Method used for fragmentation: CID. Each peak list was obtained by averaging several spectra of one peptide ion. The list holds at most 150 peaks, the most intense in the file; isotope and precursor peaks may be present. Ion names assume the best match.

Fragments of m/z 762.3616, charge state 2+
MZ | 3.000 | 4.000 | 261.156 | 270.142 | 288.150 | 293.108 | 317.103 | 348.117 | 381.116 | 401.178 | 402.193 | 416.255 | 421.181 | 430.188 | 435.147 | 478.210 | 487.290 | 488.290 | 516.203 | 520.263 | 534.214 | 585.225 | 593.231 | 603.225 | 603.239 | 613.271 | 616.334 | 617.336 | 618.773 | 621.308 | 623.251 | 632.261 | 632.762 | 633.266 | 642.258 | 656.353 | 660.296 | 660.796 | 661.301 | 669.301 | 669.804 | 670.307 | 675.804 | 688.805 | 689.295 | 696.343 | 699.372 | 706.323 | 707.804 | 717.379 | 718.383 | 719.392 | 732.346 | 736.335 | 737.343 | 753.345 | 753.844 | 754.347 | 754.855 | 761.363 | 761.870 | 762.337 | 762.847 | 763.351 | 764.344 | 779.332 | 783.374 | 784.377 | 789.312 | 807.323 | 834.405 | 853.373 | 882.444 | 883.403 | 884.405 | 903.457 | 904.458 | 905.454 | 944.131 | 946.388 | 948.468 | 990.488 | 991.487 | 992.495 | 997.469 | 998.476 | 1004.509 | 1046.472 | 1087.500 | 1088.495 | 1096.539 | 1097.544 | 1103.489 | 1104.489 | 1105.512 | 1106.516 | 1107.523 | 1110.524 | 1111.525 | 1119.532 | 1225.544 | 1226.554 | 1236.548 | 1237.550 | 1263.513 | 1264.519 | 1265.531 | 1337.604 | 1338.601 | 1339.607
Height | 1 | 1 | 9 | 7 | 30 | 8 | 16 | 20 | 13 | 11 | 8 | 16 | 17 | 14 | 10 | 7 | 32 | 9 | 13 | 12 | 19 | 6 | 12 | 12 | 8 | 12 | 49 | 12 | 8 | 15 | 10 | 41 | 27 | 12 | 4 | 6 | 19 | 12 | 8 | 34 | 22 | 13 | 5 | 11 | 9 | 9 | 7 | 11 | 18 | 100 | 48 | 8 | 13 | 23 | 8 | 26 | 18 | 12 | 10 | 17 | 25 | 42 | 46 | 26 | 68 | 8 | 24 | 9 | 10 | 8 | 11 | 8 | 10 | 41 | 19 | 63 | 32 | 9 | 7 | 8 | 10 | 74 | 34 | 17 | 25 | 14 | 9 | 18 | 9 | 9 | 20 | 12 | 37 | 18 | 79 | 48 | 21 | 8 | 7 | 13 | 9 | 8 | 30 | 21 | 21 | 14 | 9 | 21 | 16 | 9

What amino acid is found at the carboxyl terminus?
Arginine, i.e. R.

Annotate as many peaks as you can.
270.142 -> b3-H2O, 288.150 -> b3, 348.117 -> int TMD, 401.178 -> b4-H2O, 416.255 -> y3, 430.188 -> int TEAQ, 435.147 -> int TMDS, 487.290 -> y4, 488.290 -> y4 isotope, 516.203 -> b5-H2O, 534.214 -> b5, 603.239 -> b6-H2O, 616.334 -> y5, 617.336 -> y5 isotope, 618.773 -> y10^2, 660.296 -> y11-H2O^2, 660.796 -> y11-H2O^2 isotope, 661.301 -> y11-H2O^2 2nd isotope, 669.301 -> y11^2, 669.804 -> y11^2 isotope, 670.307 -> y11^2 2nd isotope, 699.372 -> y6-H2O, 717.379 -> y6, 718.383 -> y6 isotope, 719.392 -> y6 2nd isotope, 753.345 -> p-H2O^2, 753.844 -> p-H2O^2 isotope, 754.347 -> p-H2O^2 2nd isotope, 754.855 -> p-H2O^2 3rd isotope, 779.332 -> a7, 789.312 -> b7-H2O, 807.323 -> b7, 903.457 -> y7, 904.458 -> y7 isotope, 905.454 -> y7 2nd isotope, 990.488 -> y8, 991.487 -> y8 isotope, 992.495 -> y8 2nd isotope, 1087.500 -> y9-H2O, 1088.495 -> y9-H2O isotope, 1105.512 -> y9, 1106.516 -> y9 isotope, 1107.523 -> y9 2nd isotope, 1337.604 -> y11, 1338.601 -> y11 isotope, 1339.607 -> y11 2nd isotope

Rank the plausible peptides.
SVTMDSWTEAQLR
Confidence: 99%